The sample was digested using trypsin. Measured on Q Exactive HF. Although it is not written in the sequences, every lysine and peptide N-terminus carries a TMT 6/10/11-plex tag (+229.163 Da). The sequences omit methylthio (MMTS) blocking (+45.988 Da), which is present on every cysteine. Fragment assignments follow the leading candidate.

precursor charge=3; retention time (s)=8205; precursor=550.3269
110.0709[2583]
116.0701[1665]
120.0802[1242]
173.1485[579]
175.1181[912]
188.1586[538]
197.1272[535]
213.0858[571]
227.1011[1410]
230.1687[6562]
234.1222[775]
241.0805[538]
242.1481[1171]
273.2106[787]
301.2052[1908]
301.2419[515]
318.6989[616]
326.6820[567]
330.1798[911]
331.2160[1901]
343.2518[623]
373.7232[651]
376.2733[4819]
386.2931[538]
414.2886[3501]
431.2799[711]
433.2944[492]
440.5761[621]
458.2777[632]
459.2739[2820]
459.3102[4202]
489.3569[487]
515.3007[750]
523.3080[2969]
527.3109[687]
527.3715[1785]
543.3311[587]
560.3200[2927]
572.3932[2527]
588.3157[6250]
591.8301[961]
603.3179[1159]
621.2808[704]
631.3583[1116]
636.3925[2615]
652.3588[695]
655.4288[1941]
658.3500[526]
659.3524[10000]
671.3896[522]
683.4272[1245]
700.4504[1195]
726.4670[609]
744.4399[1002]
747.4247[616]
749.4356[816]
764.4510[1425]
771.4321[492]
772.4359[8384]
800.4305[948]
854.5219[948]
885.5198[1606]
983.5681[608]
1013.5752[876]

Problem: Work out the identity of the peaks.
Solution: 376.2733 y1, 523.3080 y2, 636.3925 y3, 318.6989 y3^2+, 764.4510 y4, 331.2160 b1, 459.2739 b2, 588.3157 b3, 659.3524 b4, 772.4359 b5, 885.5198 b6, 1013.5752 b7, 459.3102 y2-64, 572.3932 y3-64, 700.4504 y4-64, 747.4247 y4-17, 431.2799 a2, 560.3200 a3, 631.3583 a4, 744.4399 a5, 242.1481 internal IQ, 230.1687 tag ion

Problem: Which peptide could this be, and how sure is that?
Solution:
* TQEAIIQIM(ox)K (0.99)

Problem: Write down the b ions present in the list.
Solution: b1, b2, b3, b4, b5, b6 and b7.